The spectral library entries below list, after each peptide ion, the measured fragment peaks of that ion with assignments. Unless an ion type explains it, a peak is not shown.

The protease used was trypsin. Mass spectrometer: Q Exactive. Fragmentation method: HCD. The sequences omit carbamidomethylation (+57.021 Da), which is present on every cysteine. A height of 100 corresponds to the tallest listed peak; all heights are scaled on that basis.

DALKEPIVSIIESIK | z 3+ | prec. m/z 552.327
129.103	100	y1-H2O
130.087	28	y1-NH3
147.113	48	y1
159.077	34	a2
173.130	58	int SI-CO
187.072	34	b2
201.124	21	int SI
242.187	14	y2-H2O
243.135	13	int IE
314.210	13	int SII
347.230	53	y3
371.232	18	int LKE
397.248	17	int PIVS
425.242	12	b8-NH3++
458.260	17	y4-H2O
468.285	32	int LKEP
476.271	34	y4
557.296	54	b5
589.355	92	y5
654.350	55	b6
702.441	39	y6
767.434	51	b7
789.468	83	y7
888.533	29	y8
Match probability: 99%

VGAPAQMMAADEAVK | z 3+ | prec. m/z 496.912
129.102	100	a2
130.087	18	y1-NH3
147.113	27	y1
157.097	10	b2
200.139	68	a3
226.119	21	int GAP
228.134	9	b3
240.136	3	int APA
246.182	10	y2
258.109	6	int AAD
297.156	42	int PAQ
316.114	18	int ADE
317.219	7	y3
325.188	6	b4
368.233	4	a5
387.149	12	int AADE
396.224	9	b5
415.184	5	int DEAV
446.261	10	y4
507.256	5	b6-NH3
524.284	13	b6
561.288	9	y5
632.326	18	y6
655.325	8	b7
703.363	35	y7
965.446	6	y9
Match probability: 99%

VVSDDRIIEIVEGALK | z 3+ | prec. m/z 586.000
129.103	45	y1-H2O
130.087	24	y1-NH3
147.113	30	y1
171.150	100	a2
187.108	7	int VS
199.145	19	b2
242.189	5	y2-H2O
260.198	18	y2
286.141	8	int VEG
388.257	28	y4
517.302	13	y5
616.372	10	y6
678.403	18	y12++
779.431	22	y14++
779.933	27	y14++ isotope
828.958	5	y15++
Match probability: 99%

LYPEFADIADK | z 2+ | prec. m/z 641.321
120.081	17	immonium F
129.102	23	y1-H2O
130.086	11	y1-NH3
136.076	100	immonium Y
147.113	17	y1
185.130	2	int IA
187.073	2	int AD
191.117	2	int FA-CO
199.108	47	int PE-CO
201.124	7	int DI-CO
219.113	2	int FA
227.103	49	int PE
229.119	2	int DI
244.129	5	y2-H2O
249.160	62	a2
262.140	19	y2
277.155	7	b2
300.156	5	int ADI
315.165	2	y3-H2O
333.177	17	y3
334.141	10	int FAD
371.194	3	int ADIA
374.170	15	int PEF
445.209	3	int PEFA
446.261	18	y4
494.243	2	y9-H2O++
503.249	20	b4
560.235	27	int PEFAD
632.327	13	y6
673.319	7	int PEFADI
779.394	45	y7
890.425	7	y8-H2O
908.436	29	y8
1005.488	34	y9
Match probability: 99%